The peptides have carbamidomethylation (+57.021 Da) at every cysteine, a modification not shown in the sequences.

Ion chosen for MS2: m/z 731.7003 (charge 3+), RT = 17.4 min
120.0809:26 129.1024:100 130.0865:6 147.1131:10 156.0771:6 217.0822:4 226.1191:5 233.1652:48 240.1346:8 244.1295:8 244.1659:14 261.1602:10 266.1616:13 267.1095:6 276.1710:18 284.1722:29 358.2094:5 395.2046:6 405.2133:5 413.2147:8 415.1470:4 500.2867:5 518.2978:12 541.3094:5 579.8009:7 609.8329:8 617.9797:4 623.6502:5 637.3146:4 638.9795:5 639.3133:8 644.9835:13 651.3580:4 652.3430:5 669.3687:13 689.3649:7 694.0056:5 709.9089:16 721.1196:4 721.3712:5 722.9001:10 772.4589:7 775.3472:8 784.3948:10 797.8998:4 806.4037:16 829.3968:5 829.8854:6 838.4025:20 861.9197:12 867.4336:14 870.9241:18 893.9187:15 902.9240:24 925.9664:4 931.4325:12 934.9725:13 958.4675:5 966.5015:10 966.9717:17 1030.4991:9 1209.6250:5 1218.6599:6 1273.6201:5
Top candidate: LFKESESVDKVM[Oxidation]DQKEHK
Posterior probability: 0.99
Error: +0.3 ppm; Bonds covered: 14 of 17; Species: Homo sapiens; Measured neutral mass: 2192.079 Da
Identified fragments: 120.0809 imm F | 129.1024 y1-H2O | 130.0865 y1-NH3 | 147.1131 y1 | 217.0822 int ES | 233.1652 a2 | 244.1295 int DK | 261.1602 b2 | 266.1616 y2-H2O | 267.1095 int EH | 276.1710 int FK | 284.1722 y2 | 395.2046 y3-H2O | 405.2133 int FKE | 413.2147 y3 | 500.2867 b4-H2O | 518.2978 b4 | 541.3094 y4 | 579.8009 y9^2 | 637.3146 y10^2 | 644.9835 y16^3 | 651.3580 y5-H2O | 652.3430 y5-NH3 | 669.3687 y5 | 694.0056 y17^3 | 784.3948 y6 | 806.4037 y14-CH4SO^2 | 829.3968 y14-H2O^2 | 829.8854 y14-NH3^2 | 838.4025 y14^2 | 867.4336 y7-CH4SO | 870.9241 y15-CH4SO^2 | 893.9187 y15-H2O^2 | 902.9240 y15^2 | 931.4325 y7 | 934.9725 y16-CH4SO^2 | 966.5015 y8-CH4SO | 966.9717 y16^2 | 1030.4991 y8 | 1209.6250 y10-CH4SO | 1273.6201 y10

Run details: Derived from Homo sapiens. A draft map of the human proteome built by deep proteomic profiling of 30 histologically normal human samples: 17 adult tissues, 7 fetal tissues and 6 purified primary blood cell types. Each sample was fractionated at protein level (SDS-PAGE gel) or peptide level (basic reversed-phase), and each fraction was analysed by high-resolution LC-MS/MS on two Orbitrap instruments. Experimental condition: clinical group: histologically normal; time: adult; material: natural killer cells; extract: basic reversed-phase peptide fractionation; method: basic reversed-phase fractionation, LTQ Orbitrap Elite; fraction: 28. The method of fragmentation was HCD.